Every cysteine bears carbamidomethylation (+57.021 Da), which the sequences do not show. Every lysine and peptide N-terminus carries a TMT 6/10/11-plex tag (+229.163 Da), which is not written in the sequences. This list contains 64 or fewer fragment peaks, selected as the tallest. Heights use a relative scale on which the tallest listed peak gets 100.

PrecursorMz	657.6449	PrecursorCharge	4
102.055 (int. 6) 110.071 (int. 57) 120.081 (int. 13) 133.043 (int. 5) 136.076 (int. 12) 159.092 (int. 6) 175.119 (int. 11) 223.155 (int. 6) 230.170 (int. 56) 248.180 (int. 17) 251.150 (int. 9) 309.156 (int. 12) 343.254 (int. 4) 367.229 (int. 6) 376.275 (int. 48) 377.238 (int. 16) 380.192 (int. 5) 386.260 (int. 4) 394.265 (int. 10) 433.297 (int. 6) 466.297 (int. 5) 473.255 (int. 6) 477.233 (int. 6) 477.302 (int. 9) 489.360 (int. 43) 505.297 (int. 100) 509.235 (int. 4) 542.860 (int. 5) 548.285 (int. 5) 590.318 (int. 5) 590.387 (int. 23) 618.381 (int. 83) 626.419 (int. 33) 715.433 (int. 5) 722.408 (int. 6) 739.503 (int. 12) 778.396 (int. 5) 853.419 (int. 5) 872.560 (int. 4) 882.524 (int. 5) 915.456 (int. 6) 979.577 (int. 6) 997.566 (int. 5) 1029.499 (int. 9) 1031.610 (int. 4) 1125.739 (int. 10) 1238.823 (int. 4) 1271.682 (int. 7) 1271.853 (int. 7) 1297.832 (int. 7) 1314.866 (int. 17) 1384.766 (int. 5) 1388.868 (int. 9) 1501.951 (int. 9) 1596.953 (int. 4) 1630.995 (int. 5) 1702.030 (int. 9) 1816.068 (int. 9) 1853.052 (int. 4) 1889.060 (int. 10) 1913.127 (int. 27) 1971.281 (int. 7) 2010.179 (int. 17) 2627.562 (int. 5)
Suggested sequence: FQIPPNAELKYELHLK (0.99)
PTMs: only the fixed ones; Molecular formula: C116[13C]12H202N25[15N]3O30; Theoretical neutral mass: 2626.5455 Da; Matched intensity: 76%; Bonds covered: 14 of 15; Organism: Homo sapiens; Observed mass: 2626.550 Da
Explained peaks: b2 = 505.297, b3 = 618.381, imm(H) = 110.071, whole tag = 230.170, y1 = 376.275, y2 = 489.360, y3 = 626.419, y12 = 1913.127, a3 = 590.387, y13 = 2010.179, b1 = 377.238, imm(F) = 120.081, internal-PPN = 309.156, y4 = 739.503, imm(Y) = 136.076, b12 = 1889.060, y11 = 1816.068, y10 = 1702.030, internal-LH = 251.150, y7 = 1388.868, y8 = 1501.951, a2 = 477.302, imm(E) = 102.055, internal-LH-CO = 223.155, internal-ELH = 380.192, b4 = 715.433, y9 = 1630.995, precursor = 2627.562, internal-PNAELK = 882.524, b7 = 997.566, y6 = 1031.610, internal-PPNAE = 509.235, b10 = 1596.953

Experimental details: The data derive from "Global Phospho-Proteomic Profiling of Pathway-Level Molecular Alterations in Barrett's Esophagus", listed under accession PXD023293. Sample origin: Homo sapiens. Recorded for this sample: material: esophageal biopsy; multiplexed: Barrett's esophagus, paired adjacent normal and non-Barrett's control biopsies. The digestion used trypsin. Source instrument: Q Exactive HF-X. Processing: isotope clusters collapsed and converted to charge 1; other peaks left as measured.